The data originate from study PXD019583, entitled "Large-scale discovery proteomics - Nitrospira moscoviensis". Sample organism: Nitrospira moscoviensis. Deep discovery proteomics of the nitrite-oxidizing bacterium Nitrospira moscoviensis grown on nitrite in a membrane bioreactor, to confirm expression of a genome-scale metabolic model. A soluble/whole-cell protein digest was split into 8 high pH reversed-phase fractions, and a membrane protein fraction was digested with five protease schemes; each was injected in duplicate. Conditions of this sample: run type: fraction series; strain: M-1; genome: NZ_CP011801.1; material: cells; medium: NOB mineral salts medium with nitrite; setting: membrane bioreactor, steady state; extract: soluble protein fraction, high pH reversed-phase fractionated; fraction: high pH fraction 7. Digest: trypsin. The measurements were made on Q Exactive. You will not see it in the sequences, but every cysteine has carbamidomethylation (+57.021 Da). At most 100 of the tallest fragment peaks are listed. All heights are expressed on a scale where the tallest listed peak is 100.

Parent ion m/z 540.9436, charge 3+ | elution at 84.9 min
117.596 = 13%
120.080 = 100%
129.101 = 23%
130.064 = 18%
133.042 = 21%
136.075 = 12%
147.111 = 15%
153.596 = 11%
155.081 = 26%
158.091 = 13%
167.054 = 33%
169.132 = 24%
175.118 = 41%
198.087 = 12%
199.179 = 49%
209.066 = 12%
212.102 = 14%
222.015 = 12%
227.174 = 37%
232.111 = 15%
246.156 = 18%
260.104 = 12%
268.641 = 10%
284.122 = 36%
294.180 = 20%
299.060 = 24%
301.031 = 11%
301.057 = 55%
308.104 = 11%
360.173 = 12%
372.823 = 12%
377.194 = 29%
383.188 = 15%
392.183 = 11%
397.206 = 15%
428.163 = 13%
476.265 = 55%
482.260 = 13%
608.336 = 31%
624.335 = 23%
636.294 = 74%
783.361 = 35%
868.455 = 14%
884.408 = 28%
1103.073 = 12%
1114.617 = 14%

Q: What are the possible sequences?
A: LLNPGEITFCVMAR [firm]

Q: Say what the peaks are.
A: 120.080 = imm F; 636.294 = y5; 476.265 = y4; 199.179 = a2; 175.118 = y1; 227.174 = b2; 284.122 = int PGE; 783.361 = y6; 377.194 = y3; 884.408 = y7; 155.081 = int PG; 624.335 = b6; 133.042 = imm C(cam); 246.156 = y2; 232.111 = int CV-CO; 397.206 = int PGEI; 212.102 = int NP; 158.091 = y1-NH3; 260.104 = int CV; 360.173 = y3-NH3; 308.104 = int FC; 392.183 = y6^2+

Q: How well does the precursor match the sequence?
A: That is an error of -4.6 ppm, since the calculated m/z is 540.9461.

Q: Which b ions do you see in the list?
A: b2 and b6.